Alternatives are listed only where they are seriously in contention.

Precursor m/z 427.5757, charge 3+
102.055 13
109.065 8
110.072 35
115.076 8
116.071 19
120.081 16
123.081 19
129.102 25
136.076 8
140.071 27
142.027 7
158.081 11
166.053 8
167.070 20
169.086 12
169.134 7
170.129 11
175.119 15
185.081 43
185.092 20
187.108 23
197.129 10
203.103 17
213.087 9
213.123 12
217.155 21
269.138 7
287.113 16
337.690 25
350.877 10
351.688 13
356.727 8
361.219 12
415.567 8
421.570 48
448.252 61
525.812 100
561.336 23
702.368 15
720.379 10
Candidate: ETPRVHISSVR (confidence 99%)
Precursor error: +4.4 ppm | Cleavages seen: 5 of 10 | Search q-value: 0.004 | Species: Mus musculus | Residues the ladder does not order: E1-T2, P3-H6, S9-V10
Peak identities: y9^2+ 525.812, y4 448.252, precursor-H2O^3+ 421.570, H immonium 110.072, y5 561.336, int(SV) 187.108, a2 203.103, y1 175.119, b6-H2O 702.368, b6-H2O^2+ 351.688, a1 102.055, y3 361.219, b6 720.379, y9^3+ 350.877, b2-H2O 213.087

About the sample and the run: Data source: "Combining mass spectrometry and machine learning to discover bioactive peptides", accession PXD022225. The sample was prepared from Mus musculus. Sample conditions: material: brain; strain: C57BL/KS; genotype: Lepr db/+; health: lean control; time: age 15 weeks. Digestion: none; peptides measured without protease treatment. The fragmentation method was HCD.